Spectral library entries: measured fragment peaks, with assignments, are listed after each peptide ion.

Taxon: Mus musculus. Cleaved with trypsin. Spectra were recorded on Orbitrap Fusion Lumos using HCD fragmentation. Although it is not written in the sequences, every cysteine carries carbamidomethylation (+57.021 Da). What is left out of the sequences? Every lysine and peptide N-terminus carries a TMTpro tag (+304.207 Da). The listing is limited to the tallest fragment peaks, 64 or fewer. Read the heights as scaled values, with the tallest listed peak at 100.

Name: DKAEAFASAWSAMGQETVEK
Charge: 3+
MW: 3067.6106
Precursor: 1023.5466
Mz=107.551 I=6
Mz=112.509 I=6
Mz=113.477 I=6
Mz=120.081 I=7 id=immonium F
Mz=120.650 I=6
Mz=137.194 I=8
Mz=158.964 I=9
Mz=175.118 I=11
Mz=175.815 I=9
Mz=178.256 I=100
Mz=178.266 I=96
Mz=180.442 I=9
Mz=210.024 I=23
Mz=230.171 I=26
Mz=291.875 I=9
Mz=305.215 I=30 id=tag ion
Mz=310.617 I=11
Mz=319.020 I=9
Mz=323.225 I=14
Mz=346.061 I=10
Mz=371.191 I=9
Mz=388.288 I=14
Mz=409.739 I=21
Mz=420.242 I=14 id=b_1
Mz=451.319 I=42 id=y_1
Mz=457.542 I=9
Mz=466.280 I=12
Mz=475.320 I=10
Mz=491.833 I=12
Mz=526.818 I=12 id=b_4++
Mz=548.371 I=13
Mz=562.341 I=12 id=b_5++
Mz=580.363 I=53 id=y_2
Mz=635.867 I=32 id=b_6++
Mz=671.386 I=37 id=b_7++
Mz=679.428 I=23 id=y_3
Mz=705.901 I=16 id=b_8-H2O++
Mz=706.396 I=22 id=b_8-NH3++
Mz=714.903 I=36 id=b_8++
Mz=741.413 I=34 id=b_9-H2O++
Mz=747.428 I=18
Mz=750.425 I=20 id=b_9++
Mz=780.479 I=19 id=y_4
Mz=818.473 I=28
Mz=843.464 I=20 id=b_10++
Mz=877.967 I=19 id=b_11-H2O++
Mz=886.973 I=13 id=b_11++
Mz=887.480 I=20 id=b_11++ isotope
Mz=909.522 I=15 id=y_5
Mz=913.992 I=11 id=b_12-NH3++
Mz=1002.594 I=12
Mz=1073.633 I=12
Mz=1075.541 I=49
Mz=1094.597 I=18 id=y_7
Mz=1204.579 I=13
Mz=1401.728 I=14
Mz=1686.804 I=13
$$$$
Confidence in the match: high

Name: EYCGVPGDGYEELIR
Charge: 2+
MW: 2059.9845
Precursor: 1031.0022
Mz=100.638 I=1
Mz=103.460 I=1
Mz=104.614 I=1
Mz=136.075 I=2 id=immonium Y
Mz=145.948 I=2
Mz=157.605 I=2
Mz=171.351 I=2
Mz=175.119 I=19 id=y_1
Mz=178.260 I=50
Mz=188.334 I=2
Mz=221.092 I=4 id=GY internal
Mz=230.170 I=8
Mz=232.177 I=3
Mz=251.738 I=3
Mz=262.001 I=2
Mz=264.492 I=2
Mz=270.109 I=3 id=PGD internal
Mz=271.176 I=5 id=y_2-NH3
Mz=305.214 I=5 id=tag ion
Mz=401.287 I=13 id=y_3
Mz=406.261 I=7 id=a_1
Mz=434.257 I=25 id=b_1
Mz=462.199 I=6
Mz=530.330 I=11 id=y_4
Mz=569.324 I=6 id=a_2
Mz=589.453 I=3
Mz=592.262 I=3
Mz=597.318 I=11 id=b_2
Mz=619.238 I=6 id=PGDGYE internal
Mz=729.356 I=5 id=a_3
Mz=739.538 I=3
Mz=748.279 I=9
Mz=757.352 I=9 id=b_3
Mz=814.374 I=30 id=b_4
Mz=822.435 I=4 id=y_6
Mz=861.364 I=10
Mz=879.458 I=100 id=y_7
Mz=885.448 I=23 id=a_5
Mz=913.441 I=37 id=b_5
Mz=946.969 I=3
Mz=974.456 I=4
Mz=994.482 I=4 id=y_8
Mz=1131.528 I=4 id=y_10-NH3
Mz=1148.558 I=45 id=y_10
Mz=1182.547 I=5 id=b_8
Mz=1247.632 I=4 id=y_11
Mz=1304.649 I=10 id=y_12
Mz=1464.676 I=6 id=y_13
Mz=1627.741 I=6 id=y_14
Mz=1888.876 I=3
Mz=1900.853 I=5
Mz=1903.851 I=5
Mz=1904.872 I=8
Mz=1906.871 I=9
$$$$
Confidence in the match: high

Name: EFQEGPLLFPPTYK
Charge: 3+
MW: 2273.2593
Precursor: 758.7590
Mz=110.071 I=10
Mz=120.081 I=29 id=immonium F
Mz=136.076 I=10 id=immonium Y
Mz=149.045 I=14
Mz=155.082 I=11 id=GP internal
Mz=167.055 I=16
Mz=171.113 I=9 id=PT-CO internal
Mz=178.258 I=67
Mz=178.268 I=14
Mz=183.149 I=28 id=PL-CO internal
Mz=199.107 I=10 id=PT internal
Mz=211.145 I=8 id=PL internal
Mz=221.085 I=8
Mz=225.043 I=14
Mz=230.170 I=15
Mz=239.095 I=16
Mz=244.093 I=12
Mz=268.166 I=9 id=GPL internal
Mz=281.051 I=8
Mz=297.193 I=10
Mz=299.062 I=61
Mz=305.215 I=17 id=tag ion
Mz=344.977 I=10
Mz=355.070 I=14
Mz=355.196 I=12
Mz=356.071 I=14
Mz=359.029 I=32
Mz=359.743 I=13
Mz=381.141 I=9
Mz=388.288 I=10
Mz=406.746 I=23 id=y_4++
Mz=415.037 I=11
Mz=416.039 I=20
Mz=419.718 I=17
Mz=434.259 I=18 id=b_1
Mz=448.228 I=25
Mz=451.320 I=79 id=y_1
Mz=455.272 I=74 id=y_5++
Mz=504.108 I=9
Mz=531.808 I=8
Mz=552.369 I=14
Mz=564.403 I=9
Mz=581.327 I=8 id=b_2
Mz=606.362 I=16
Mz=614.385 I=24 id=y_2
Mz=705.428 I=27
Mz=709.384 I=29 id=b_3
Mz=715.430 I=25 id=y_3
Mz=718.479 I=23
Mz=775.501 I=23
Mz=812.485 I=41 id=y_4
Mz=820.464 I=18
Mz=838.425 I=27 id=b_4
Mz=877.443 I=9 id=b_5-H2O
Mz=882.512 I=10
Mz=895.449 I=100 id=b_5
Mz=909.538 I=80 id=y_5
Mz=948.521 I=24
Mz=985.639 I=13
Mz=1061.603 I=12
Mz=1077.593 I=12 id=a_7
Mz=1105.585 I=32 id=b_7
Mz=1218.674 I=15 id=b_8
Mz=1366.734 I=10
$$$$
Confidence in the match: high

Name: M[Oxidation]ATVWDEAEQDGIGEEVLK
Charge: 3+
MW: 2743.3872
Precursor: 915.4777
Mz=101.071 I=6 id=immonium Q
Mz=120.081 I=8
Mz=158.964 I=9
Mz=159.092 I=12 id=immonium W
Mz=175.119 I=6
Mz=178.263 I=38
Mz=212.103 I=9
Mz=230.170 I=21
Mz=230.400 I=6
Mz=240.098 I=8
Mz=248.194 I=8
Mz=261.091 I=8
Mz=269.124 I=6
Mz=278.181 I=5
Mz=285.086 I=6
Mz=301.115 I=8 id=QDG internal
Mz=302.114 I=8 id=WD internal
Mz=305.215 I=21 id=tag ion
Mz=310.140 I=5
Mz=316.113 I=9 id=DEA internal
Mz=323.225 I=10
Mz=347.202 I=12
Mz=347.254 I=7
Mz=348.257 I=74
Mz=353.201 I=7
Mz=382.719 I=11
Mz=388.288 I=23
Mz=396.792 I=8
Mz=418.299 I=7
Mz=431.158 I=10 id=WDE internal
Mz=451.320 I=100 id=y_1
Mz=452.250 I=7 id=b_1
Mz=503.757 I=6
Mz=548.372 I=10
Mz=554.295 I=6
Mz=562.356 I=7
Mz=564.404 I=53 id=y_2
Mz=577.280 I=8
Mz=579.381 I=9
Mz=624.336 I=19 id=b_3
Mz=645.410 I=7
Mz=659.407 I=9 id=b_4-CH4SO
Mz=663.473 I=20 id=y_3
Mz=690.056 I=6
Mz=705.394 I=7 id=b_4-H2O
Mz=708.422 I=6
Mz=723.405 I=62 id=b_4
Mz=764.427 I=9
Mz=778.991 I=8
Mz=792.516 I=13 id=y_4
Mz=849.535 I=7
Mz=870.108 I=6
Mz=879.491 I=7
Mz=883.440 I=9
Mz=897.502 I=13
Mz=909.484 I=20 id=b_5
Mz=921.559 I=7 id=y_5
Mz=960.515 I=16 id=b_6-CH4SO
Mz=978.585 I=28 id=y_6
Mz=1024.517 I=16 id=b_6
Mz=1089.553 I=7 id=b_7-CH4SO
Mz=1153.548 I=13 id=b_7
Mz=1224.589 I=10 id=b_8
Mz=1353.635 I=9 id=b_9
$$$$
Confidence in the match: fairly high

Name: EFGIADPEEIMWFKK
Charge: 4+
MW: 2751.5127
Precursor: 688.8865
Mz=102.917 I=5
Mz=104.107 I=19
Mz=113.855 I=6
Mz=120.081 I=10 id=immonium F
Mz=136.076 I=28
Mz=140.809 I=7
Mz=157.083 I=8
Mz=158.964 I=22
Mz=159.092 I=15 id=immonium W
Mz=173.785 I=7
Mz=175.119 I=8
Mz=178.258 I=100
Mz=178.268 I=12
Mz=182.108 I=8
Mz=184.074 I=8
Mz=192.209 I=8
Mz=199.108 I=8
Mz=218.050 I=10
Mz=227.103 I=23
Mz=230.170 I=15
Mz=245.299 I=9
Mz=274.689 I=9
Mz=277.448 I=8
Mz=283.521 I=11
Mz=297.898 I=9
Mz=305.214 I=10 id=tag ion
Mz=334.562 I=11
Mz=356.146 I=24 id=PEE internal
Mz=383.148 I=9
Mz=404.283 I=10
Mz=434.258 I=16 id=b_1
Mz=442.315 I=35 id=y_2++
Mz=451.321 I=36 id=y_1
Mz=515.444 I=8
Mz=515.848 I=41 id=y_3++
Mz=522.357 I=11
Mz=532.339 I=12
Mz=548.372 I=11
Mz=603.378 I=12
Mz=608.890 I=40 id=y_4++
Mz=638.350 I=32 id=b_3
Mz=638.904 I=27
Mz=674.411 I=27 id=y_5++
Mz=730.948 I=12 id=y_6++
Mz=751.434 I=20 id=b_4
Mz=810.454 I=11
Mz=822.466 I=13 id=b_5
Mz=847.447 I=48
Mz=937.496 I=75 id=b_6
Mz=1081.540 I=16
Mz=1129.015 I=13
$$$$
Confidence in the match: high